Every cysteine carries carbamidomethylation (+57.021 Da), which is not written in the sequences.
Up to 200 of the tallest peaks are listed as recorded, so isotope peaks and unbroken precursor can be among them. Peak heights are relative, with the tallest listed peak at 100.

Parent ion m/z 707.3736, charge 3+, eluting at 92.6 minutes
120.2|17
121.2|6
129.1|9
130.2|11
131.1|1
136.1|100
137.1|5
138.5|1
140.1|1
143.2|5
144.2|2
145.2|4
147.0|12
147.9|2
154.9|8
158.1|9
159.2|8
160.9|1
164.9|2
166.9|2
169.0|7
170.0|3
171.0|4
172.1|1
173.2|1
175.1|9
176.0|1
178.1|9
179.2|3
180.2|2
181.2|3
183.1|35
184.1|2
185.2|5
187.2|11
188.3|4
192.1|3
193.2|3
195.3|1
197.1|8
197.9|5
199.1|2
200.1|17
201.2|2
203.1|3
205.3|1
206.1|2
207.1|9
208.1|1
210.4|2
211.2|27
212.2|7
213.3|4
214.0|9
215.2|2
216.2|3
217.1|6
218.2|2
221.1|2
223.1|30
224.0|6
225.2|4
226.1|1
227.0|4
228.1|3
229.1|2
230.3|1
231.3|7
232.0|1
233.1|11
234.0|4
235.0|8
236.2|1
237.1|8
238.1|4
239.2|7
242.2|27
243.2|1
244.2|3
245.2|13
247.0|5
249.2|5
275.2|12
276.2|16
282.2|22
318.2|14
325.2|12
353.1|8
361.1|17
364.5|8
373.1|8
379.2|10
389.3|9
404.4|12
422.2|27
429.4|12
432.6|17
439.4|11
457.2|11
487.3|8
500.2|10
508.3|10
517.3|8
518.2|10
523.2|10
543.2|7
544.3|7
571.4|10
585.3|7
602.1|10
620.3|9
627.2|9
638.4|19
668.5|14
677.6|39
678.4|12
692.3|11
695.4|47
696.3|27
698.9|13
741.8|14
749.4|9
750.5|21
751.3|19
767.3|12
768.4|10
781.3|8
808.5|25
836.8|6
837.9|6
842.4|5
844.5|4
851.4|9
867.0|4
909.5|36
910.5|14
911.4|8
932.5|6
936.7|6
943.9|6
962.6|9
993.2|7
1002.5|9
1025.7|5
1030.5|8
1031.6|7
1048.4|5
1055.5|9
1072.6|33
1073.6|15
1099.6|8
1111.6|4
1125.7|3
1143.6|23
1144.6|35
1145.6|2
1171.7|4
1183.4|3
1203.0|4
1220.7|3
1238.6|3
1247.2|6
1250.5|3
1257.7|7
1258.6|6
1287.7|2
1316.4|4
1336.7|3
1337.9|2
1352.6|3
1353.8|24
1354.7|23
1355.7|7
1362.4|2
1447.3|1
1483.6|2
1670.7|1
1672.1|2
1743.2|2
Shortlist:
1. YSQAGLFPIAYTIGTDFKK (prob. 99%)
Modifications: none; Chemical formula: C101H150N22O28; Error: -0.0 ppm; Explained intensity: 41%; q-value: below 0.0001; From protein: Nitroreductase (MSMEI_1596, I7G631); Position in protein: 180-198; Order taken from the database: Y1-Q3, A4-L6, P8-I9, T15-F17
Annotation:
y1: 147.0
y2: 275.2
y5: 638.4
y6: 695.4
y7: 808.5
y8: 909.5
y9: 1072.6
y10: 1143.6
y12: 1353.8
y12++: 677.6
b3: 379.2
b6: 620.3
b7: 767.3
y1-H2O: 129.1
y6-NH3: 678.4
y12-NH3: 1336.7
y12-H2O++: 668.5
b2-H2O: 233.1
b3-H2O: 361.1
b7-H2O: 749.4
b10-H2O: 1030.5
a2: 223.1
y3 or a4: 422.2
b14++ or y13-H2O++: 741.8
Imm-F: 120.2
Imm-Y: 136.1
y6 iso1: 696.3
y8 iso1: 910.5
b10-H2O iso1: 1031.6
y9 iso1: 1073.6
y12-NH3 iso1: 1337.9
y12 iso1: 1354.7

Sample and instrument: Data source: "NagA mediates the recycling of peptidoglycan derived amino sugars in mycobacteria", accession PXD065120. Sample source (organism): Mycolicibacterium smegmatis. Sample details: material: whole cells; medium: Middlebrook 7H9; time: mid-exponential phase (OD600 0.8); genotype: nagA deletion mutant. Digestion of the proteins employed trypsin. Which instrument? Orbitrap Fusion. Expect fragment mass errors of up to 0.5 m/z.